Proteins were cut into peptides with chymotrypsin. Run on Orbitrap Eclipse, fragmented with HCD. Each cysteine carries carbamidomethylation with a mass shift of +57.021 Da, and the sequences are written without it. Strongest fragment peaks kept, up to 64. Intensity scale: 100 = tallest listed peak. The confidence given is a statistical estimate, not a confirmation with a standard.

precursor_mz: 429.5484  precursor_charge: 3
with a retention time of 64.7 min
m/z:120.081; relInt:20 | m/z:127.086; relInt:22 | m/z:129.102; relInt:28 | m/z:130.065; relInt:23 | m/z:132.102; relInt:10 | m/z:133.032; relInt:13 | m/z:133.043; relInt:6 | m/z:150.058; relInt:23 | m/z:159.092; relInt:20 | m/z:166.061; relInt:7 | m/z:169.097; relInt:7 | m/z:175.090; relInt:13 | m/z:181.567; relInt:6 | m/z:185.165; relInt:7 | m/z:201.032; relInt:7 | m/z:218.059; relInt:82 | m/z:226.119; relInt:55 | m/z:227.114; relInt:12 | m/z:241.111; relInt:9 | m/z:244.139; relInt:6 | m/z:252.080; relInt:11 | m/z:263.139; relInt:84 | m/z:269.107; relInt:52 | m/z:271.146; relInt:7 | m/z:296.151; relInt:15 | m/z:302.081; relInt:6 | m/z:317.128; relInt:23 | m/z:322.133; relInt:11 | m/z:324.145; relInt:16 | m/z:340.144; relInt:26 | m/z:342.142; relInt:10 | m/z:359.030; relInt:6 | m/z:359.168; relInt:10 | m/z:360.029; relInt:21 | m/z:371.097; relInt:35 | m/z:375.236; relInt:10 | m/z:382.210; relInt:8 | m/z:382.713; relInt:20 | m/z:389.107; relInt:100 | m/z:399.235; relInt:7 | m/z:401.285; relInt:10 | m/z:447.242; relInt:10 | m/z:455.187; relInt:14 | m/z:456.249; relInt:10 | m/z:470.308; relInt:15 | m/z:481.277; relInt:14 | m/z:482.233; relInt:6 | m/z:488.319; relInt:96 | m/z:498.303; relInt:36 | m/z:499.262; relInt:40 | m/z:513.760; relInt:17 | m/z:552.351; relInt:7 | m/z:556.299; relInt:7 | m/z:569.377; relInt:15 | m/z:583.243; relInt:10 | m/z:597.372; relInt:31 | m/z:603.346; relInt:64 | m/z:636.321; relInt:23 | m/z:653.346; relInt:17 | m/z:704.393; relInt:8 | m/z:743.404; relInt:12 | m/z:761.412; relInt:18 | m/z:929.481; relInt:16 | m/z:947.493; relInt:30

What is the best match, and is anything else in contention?
1) AMHWGTDSRLL, near certain

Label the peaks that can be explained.
- y1, 132.10
- y3, 401.29
- y4, 488.32
- y5, 603.35
- y6, 704.39
- y7, 761.41
- y8, 947.49
- b3, 340.14
- b5, 583.24
- y4-18, 470.31
- y7-18, 743.40
- y8-18, 929.48
- b3-18, 322.13
- a2, 175.09
- internal DSR, 359.17
- internal MHW, 455.19
- imm. W, 159.09

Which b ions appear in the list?
b3 and b5.